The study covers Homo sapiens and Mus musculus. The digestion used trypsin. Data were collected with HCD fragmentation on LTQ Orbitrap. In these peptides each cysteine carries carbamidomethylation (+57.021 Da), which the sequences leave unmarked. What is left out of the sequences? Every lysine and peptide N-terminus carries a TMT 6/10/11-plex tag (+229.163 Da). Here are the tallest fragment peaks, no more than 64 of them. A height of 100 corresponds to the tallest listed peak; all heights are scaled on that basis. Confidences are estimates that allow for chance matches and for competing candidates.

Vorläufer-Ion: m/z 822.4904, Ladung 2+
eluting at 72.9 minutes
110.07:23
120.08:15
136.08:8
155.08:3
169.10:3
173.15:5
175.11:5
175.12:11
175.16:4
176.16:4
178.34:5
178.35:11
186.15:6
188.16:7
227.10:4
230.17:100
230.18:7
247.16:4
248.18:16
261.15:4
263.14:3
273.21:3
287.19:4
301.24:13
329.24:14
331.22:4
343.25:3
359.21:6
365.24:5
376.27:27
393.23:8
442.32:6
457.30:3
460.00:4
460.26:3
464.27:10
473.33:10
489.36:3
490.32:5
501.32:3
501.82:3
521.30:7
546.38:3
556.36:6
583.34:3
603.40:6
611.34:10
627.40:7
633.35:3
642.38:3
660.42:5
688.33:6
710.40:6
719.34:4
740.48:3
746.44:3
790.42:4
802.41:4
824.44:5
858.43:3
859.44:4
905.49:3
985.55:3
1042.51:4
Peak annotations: intact tag at 230.17, a1 at 301.24, b1 at 329.24, y1 at 376.27, b2 at 442.32, y2 at 489.36, y3 at 546.38, b3 at 556.36, b4 at 627.40, y4 at 660.42, b5 at 740.48
Interpretation: VLNAIEDNGLK
Match confidence: secure
Chemical formula: C67[13C]8H128N16[15N]2O22 | Error: +0.2 ppm | Matched intensity: 38% | Backbone bonds with an ion: 9 of 10 | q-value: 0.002 | Protein match: Arylsulfatase D (ARSD, P51689) | Protein positions: 336-346 | Neutral mass: 1642.966 Da